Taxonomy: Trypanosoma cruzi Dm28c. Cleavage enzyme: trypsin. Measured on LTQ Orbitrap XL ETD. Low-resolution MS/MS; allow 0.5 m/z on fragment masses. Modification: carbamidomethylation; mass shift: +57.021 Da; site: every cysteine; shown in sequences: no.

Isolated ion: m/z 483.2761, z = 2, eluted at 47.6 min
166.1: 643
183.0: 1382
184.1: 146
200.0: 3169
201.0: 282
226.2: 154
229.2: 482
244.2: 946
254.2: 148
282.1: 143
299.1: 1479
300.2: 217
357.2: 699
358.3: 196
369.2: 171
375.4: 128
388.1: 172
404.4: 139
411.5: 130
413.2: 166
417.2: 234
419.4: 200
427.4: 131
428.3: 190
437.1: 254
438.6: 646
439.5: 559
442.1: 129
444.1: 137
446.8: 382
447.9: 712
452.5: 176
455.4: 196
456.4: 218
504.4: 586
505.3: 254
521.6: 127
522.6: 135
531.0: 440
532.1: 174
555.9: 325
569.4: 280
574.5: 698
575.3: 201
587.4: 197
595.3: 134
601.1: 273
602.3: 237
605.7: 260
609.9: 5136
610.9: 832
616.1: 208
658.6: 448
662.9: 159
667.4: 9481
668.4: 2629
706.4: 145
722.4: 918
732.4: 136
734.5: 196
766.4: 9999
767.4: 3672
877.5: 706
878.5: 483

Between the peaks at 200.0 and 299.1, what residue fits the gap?
The interval measures 99.1 and matches valine (V), residue mass 99.1.

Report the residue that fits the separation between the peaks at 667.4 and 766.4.
With a residue mass of 99.1, valine (V) matches the gap of 99.0.

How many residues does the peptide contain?
Number of residues: 8.

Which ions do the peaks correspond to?
mz,ion
183.0,b2-17
200.0,b2
244.2,y2
299.1,b3
357.2,y3
358.3,y3 isotope
447.9,y7^2
504.4,y4
505.3,y4 isotope
667.4,y5
668.4,y5 isotope
722.4,b6
766.4,y6
767.4,y6 isotope
877.5,y7-17
878.5,y7-17 isotope

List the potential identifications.
* AQVYFLPK, secure, 99%

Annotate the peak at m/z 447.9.
That's y7^2 at m/z 447.9, in other words the last 7 residues (QVYFLPK), charge 2+.

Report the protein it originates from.
Adenosylhomocysteinase (TCDM_07587, V5B9M2), residues 386 to 393.

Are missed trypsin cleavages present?
It has none.